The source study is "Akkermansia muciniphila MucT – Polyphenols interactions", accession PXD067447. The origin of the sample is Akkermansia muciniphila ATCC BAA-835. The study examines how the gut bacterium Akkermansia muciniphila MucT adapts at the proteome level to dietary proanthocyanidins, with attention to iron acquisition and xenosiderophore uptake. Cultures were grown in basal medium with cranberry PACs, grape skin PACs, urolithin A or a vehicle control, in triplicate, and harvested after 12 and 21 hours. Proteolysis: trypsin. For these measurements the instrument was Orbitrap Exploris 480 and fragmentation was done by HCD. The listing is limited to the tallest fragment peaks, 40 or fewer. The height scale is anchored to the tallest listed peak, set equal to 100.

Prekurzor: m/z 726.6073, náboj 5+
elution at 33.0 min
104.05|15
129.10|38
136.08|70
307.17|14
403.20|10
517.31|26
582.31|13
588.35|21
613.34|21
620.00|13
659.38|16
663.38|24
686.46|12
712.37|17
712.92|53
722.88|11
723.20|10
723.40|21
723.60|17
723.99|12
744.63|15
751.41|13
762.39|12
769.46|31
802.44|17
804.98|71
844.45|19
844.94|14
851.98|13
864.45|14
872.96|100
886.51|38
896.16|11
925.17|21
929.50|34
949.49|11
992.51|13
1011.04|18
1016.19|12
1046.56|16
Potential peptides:
1) KVAKVRLTNGEEVIAYIGGEGHNLQEHSIVLVR (90%)
Modified residues: none | Precursor mass error: +4.2 ppm | Matched intensity: 66% | Organism: Akkermansia muciniphila
Interpreted peaks: y6+ at 686.46; y13++ at 751.41; y15++ at 844.45; y16++ at 872.96; y16+++ at 582.31; y17++ at 929.50; y17+++ at 620.00; y18++ at 1011.04; y19++ at 1046.56; b12++ at 663.38; b13++ at 712.92; b14++ at 769.46; b15++ at 804.98; b16++ at 886.51; y10-H2O++ at 588.35; y16-NH3++ at 864.45; precursor-NH3^5 at 723.20; immonium Y at 136.08; precursor-NH3^5 13C at 723.40; precursor-NH3^5 13C2 at 723.60